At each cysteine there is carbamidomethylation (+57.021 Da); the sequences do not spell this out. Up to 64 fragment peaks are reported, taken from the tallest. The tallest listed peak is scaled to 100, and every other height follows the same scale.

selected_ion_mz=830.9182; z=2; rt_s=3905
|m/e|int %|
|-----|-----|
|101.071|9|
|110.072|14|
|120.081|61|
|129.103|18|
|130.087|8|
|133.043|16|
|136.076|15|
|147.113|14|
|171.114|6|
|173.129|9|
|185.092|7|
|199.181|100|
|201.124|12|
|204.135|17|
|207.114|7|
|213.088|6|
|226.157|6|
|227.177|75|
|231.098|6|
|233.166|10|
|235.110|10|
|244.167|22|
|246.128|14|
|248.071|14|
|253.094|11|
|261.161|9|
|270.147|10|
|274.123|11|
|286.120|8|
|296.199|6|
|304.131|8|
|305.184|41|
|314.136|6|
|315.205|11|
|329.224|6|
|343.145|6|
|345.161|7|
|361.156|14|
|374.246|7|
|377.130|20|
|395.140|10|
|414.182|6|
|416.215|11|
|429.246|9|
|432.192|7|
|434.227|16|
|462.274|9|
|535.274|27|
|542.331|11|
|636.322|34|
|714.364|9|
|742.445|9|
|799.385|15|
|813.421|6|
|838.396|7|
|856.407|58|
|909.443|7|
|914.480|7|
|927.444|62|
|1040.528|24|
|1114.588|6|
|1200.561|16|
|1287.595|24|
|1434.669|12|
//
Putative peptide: LLFSCLAGYTTETGK, 99%
PTMs: only the fixed ones
Formula: C74H117N17O24S
Precursor error: +2.4 ppm
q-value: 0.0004
Neutral mass: 1659.822 Da
Order not fixed by the main ion series: none
Assignments:
120.081: imm F
129.103: y1-18
130.087: y1-17
133.043: imm C(cam)
136.076: imm Y
147.113: y1
199.181: a2
204.135: y2
207.114: int FS-28
213.088: int TE-18
227.177: b2
231.098: int TE
233.166: int LF-28
235.110: int FS
246.128: int CL-28
248.071: int SC
261.161: int LF
274.123: int CL
305.184: y3
343.145: int SCL-18
345.161: int CLA
361.156: int SCL
374.246: b3
377.130: int FSC-18
395.140: int FSC
416.215: y4-18
432.192: int SCLA
434.227: y4
535.274: y5
636.322: y6
799.385: y7
838.396: y8-18
856.407: y8
909.443: y9-18
927.444: y9
1040.528: y10
1200.561: y11
1287.595: y12
1434.669: y13

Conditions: Organism: Zalophus californianus. Experimental condition: material: plasma, undepleted. The protein sample was treated with trypsin for digestion. Instrument used: Orbitrap Fusion Lumos.